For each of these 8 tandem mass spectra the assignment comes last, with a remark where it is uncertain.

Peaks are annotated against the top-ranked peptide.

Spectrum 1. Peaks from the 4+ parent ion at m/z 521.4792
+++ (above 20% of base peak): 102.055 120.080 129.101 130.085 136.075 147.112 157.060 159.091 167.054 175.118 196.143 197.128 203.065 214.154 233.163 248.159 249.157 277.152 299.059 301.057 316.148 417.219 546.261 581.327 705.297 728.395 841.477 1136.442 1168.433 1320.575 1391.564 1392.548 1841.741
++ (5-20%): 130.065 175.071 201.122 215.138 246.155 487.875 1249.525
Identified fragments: 102.055 is imm E | 159.091 is imm W | 175.118 is y1 | 214.154 is a2 | 246.155 is y2 | 417.219 is y4 | 546.261 is y5 | 1391.564 is b12-H2O | 1392.548 is b12-NH3 | 1841.741 is y16
Peptide call: QLGEWAGLC[Carbamidomethyl]QLDQEGNAR + a calcium ion in place of two protons (+37.947 Da) (site open) - low

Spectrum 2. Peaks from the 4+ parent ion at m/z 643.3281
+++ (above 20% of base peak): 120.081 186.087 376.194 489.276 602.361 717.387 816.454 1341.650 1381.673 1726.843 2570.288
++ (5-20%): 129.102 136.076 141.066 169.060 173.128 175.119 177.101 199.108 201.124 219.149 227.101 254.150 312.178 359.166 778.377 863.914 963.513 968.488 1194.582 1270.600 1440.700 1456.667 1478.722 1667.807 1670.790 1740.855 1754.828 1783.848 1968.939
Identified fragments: 120.081 is imm F | 169.060 is b2-NH3 | 173.128 is internal-SL-CO | 175.119 is y1 | 186.087 is b2 | 199.108 is internal-PE-CO | 201.124 is internal-SL | 227.101 is internal-PE | 359.166 is y3-NH3 | 376.194 is y3 | 489.276 is y4 | 602.361 is y5 | 717.387 is y6 | 816.454 is y7 | 963.513 is y8 | 1381.673 is b14 | 1478.722 is b15 | 1726.843 is a17 | 1754.828 is b17 | 1968.939 is b19 | 2570.288 is precursor
Peptide call: ANIDGFLVGGASLKPEFVDIINSR plus a calcium ion in place of two protons (+37.947 Da), site not determined - low

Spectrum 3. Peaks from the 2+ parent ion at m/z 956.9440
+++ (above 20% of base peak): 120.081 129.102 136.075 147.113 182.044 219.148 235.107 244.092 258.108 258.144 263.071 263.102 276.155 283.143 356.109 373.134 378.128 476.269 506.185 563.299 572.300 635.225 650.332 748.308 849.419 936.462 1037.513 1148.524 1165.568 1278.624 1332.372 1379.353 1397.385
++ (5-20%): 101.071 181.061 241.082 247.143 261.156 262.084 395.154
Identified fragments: 101.071 is imm Q | 120.081 is imm F | 129.102 is y1-H2O | 147.113 is y1 | 235.107 is a2 | 244.092 is internal-DQ | 258.108 is internal-QE | 258.144 is y2-H2O | 263.102 is b2 | 276.155 is y2 | 373.134 is internal-DQE | 378.128 is b3 | 476.269 is y4 | 506.185 is b4 | 563.299 is y5 | 635.225 is b5 | 650.332 is y6 | 748.308 is b6 | 849.419 is y8 | 936.462 is y9 | 1037.513 is y10 | 1148.524 is y11-NH3 | 1165.568 is y11
Peptide call: DFDQELQTSAQSSSIEK - very high

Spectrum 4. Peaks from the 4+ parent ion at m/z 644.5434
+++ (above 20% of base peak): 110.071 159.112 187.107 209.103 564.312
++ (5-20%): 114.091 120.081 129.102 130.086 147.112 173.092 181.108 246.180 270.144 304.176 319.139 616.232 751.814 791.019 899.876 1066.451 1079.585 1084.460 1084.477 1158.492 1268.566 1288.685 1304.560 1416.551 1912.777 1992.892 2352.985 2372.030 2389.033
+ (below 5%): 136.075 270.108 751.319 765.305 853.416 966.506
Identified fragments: 110.071 is imm H | 120.081 is imm F | 129.102 is y1-H2O | 130.086 is y1-NH3 | 147.112 is y1 | 159.112 is a2 | 187.107 is b2 | 246.180 is y2 | 319.139 is internal-GFN | 564.312 is y5 | 899.876 is b16^2 | 1066.451 is y10-H2O | 1084.477 is y10 | 1304.560 is b11-NH3 | 1912.777 is b17 | 2372.030 is y21-NH3 | 2389.033 is y21
Peptide call: SVEMHHETLEQGLPGDNVGFNVK + a calcium ion in place of two protons (+37.947 Da) (site open) - low

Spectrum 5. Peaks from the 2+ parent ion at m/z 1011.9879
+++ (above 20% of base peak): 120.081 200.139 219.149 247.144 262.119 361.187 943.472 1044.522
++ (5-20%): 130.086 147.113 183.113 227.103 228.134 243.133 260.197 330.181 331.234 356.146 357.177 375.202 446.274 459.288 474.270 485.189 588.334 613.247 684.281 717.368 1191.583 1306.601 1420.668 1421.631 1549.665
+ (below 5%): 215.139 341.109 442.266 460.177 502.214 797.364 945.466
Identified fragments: 120.081 is imm F | 130.086 is y1-NH3 | 147.113 is y1 | 260.197 is y2 | 331.234 is y3 | 356.146 is internal-PEE | 375.202 is b3 | 588.334 is y5 | 613.247 is internal-PEEE[Carbamidomethyl]A | 684.281 is internal-PEEE[Carbamidomethyl]AA | 943.472 is y8 | 1044.522 is y9 | 1191.583 is y10 | 1306.601 is b11 | 1420.668 is y12
Peptide call: IFNIDNDFTPEEE[Carbamidomethyl]AAIK - low

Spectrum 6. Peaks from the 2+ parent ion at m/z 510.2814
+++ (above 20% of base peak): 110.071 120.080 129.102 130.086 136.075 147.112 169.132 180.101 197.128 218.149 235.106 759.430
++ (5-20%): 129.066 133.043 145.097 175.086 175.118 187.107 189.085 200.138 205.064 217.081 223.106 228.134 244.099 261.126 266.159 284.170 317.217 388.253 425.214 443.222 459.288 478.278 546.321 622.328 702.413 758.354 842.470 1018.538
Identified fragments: 129.102 is y1-H2O | 130.086 is y1-NH3 | 147.112 is y1 | 197.128 is b2-CH4SO | 200.138 is y2-H2O | 218.149 is y2 | 261.126 is b2 | 317.217 is y3 | 388.253 is y4 | 459.288 is y5 | 478.278 is precursor-CH4SO^2 | 546.321 is y6 | 702.413 is y8 | 759.430 is y9 | 842.470 is y10-CH4SO
Peptide call: LM[Oxidation]GGVSAAVAK - very high

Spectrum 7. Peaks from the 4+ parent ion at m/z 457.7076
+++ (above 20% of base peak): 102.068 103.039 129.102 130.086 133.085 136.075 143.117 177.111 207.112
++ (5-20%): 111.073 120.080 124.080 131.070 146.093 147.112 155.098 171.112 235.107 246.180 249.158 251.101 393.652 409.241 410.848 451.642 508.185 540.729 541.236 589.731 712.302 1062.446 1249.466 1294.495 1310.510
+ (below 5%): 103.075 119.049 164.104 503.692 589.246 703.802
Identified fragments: 129.102 is y1-H2O | 130.086 is y1-NH3 | 136.075 is imm Y | 143.117 is a2 | 147.112 is y1 | 171.112 is b2 | 207.112 is internal-AY-CO | 235.107 is internal-AY | 246.180 is y2 | 409.241 is y3 | 712.302 is y11^2 | 1062.446 is b9 | 1310.510 is y10
Peptide call: GLAYIDDYLNQDYVK, carrying a calcium ion in place of two protons (+37.947 Da) at an undetermined site - high

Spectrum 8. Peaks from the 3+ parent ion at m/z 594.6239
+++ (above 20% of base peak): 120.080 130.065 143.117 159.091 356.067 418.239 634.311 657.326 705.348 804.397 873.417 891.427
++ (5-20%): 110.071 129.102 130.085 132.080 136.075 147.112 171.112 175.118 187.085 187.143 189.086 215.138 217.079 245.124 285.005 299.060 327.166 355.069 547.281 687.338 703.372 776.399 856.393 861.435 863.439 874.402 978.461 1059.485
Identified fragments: 120.080 is b2-NH3^2 | 159.091 is imm W | 175.118 is y1 | 189.086 is internal-SE-CO | 217.079 is internal-SE | 245.124 is y2-NH3 | 418.239 is y4 | 547.281 is y5 | 634.311 is y6 | 657.326 is b6 | 687.338 is y7-H2O | 705.348 is y7 | 776.399 is a7 | 804.397 is b7 | 873.417 is b8-H2O | 874.402 is b8-NH3 | 891.427 is b8 | 978.461 is y9
Peptide call: RVETGNFSWASEGVSR - very high

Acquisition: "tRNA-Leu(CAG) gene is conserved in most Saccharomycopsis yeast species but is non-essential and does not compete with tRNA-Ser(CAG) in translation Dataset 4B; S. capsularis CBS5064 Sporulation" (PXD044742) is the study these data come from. The origin of the sample is Saccharomycopsis capsularis. The protein sample was treated with trypsin for digestion. Recorded on Q Exactive. The peak lists were processed by MaxQuant, which moves fragments of known charge to their 1+ m/z.